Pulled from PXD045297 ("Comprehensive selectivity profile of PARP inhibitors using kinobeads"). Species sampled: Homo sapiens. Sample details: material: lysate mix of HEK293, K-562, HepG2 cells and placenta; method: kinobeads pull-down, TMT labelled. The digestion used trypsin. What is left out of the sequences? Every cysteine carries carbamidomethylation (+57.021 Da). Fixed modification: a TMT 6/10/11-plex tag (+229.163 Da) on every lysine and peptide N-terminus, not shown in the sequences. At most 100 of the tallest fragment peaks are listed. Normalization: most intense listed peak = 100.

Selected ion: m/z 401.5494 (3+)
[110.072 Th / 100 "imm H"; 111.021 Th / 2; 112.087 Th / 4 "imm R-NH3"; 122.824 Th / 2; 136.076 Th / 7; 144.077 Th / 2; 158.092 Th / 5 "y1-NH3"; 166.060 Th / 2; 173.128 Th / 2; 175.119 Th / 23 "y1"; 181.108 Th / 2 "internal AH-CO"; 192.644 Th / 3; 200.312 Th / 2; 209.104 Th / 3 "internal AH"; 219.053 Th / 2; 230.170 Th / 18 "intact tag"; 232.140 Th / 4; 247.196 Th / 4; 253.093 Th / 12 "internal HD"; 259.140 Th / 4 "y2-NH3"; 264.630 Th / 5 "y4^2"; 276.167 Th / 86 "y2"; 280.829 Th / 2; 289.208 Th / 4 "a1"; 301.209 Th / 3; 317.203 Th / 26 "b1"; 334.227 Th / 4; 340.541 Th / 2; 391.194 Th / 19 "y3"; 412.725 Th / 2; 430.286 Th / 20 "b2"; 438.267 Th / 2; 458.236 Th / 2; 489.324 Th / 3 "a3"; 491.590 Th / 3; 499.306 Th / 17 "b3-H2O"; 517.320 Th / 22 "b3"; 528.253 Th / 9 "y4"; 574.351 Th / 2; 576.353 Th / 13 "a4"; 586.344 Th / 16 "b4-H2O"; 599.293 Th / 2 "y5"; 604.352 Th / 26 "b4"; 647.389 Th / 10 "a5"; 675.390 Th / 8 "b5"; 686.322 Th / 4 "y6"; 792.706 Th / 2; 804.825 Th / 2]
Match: SISSAHDTR
Reliability: secure
Modifications: only the fixed ones; Formula: C46[13C]4H84N15[15N]O18; Precursor error: +0.8 ppm; Bond coverage: 8 of 8; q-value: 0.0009; Neutral mass: 1201.626 Da; Stretches of unproven order: none